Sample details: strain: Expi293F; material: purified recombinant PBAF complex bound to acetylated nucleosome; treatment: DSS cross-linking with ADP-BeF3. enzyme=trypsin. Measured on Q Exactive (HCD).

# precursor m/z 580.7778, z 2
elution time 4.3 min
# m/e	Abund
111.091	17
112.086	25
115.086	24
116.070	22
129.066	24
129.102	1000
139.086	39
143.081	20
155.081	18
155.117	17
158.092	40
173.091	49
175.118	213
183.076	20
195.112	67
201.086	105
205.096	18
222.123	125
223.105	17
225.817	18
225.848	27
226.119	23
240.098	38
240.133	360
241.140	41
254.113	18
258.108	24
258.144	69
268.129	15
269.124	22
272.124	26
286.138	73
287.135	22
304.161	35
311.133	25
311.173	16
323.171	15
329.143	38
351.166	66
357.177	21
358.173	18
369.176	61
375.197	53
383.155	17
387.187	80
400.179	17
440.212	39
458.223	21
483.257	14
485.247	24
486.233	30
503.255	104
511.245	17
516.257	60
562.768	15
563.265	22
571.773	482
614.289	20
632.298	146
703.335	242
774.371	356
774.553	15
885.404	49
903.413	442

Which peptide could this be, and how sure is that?
EKEAAEQAER 99%

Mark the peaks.
immonium R-NH3 (112.086), AA-CO internal (115.086), AA internal (143.081), y1-NH3 (158.092), EA-CO internal (173.091), y1 (175.118), EA-H2O internal (183.076), EA internal (201.086), EQ-H2O internal (240.098), b2-H2O (240.133), EAA-H2O internal (254.113), EQ internal (258.108), b2 (258.144), EAA internal (272.124), y2-NH3 (287.135), y2 (304.161), AEQ-H2O internal (311.133), AEQ internal (329.143), y3-NH3 (358.173), b3-H2O (369.176), y3 (375.197), b3 (387.187), AAEQ internal (400.179), b4-H2O (440.212), b4 (458.223), y4-H2O (485.247), y4-NH3 (486.233), y4 (503.255), b5-H2O (511.245), y9++ (516.257), p-H2O++ (571.773), y5-H2O (614.289), y5 (632.298), y6 (703.335), y7 (774.371), y8-H2O (885.404), y8 (903.413)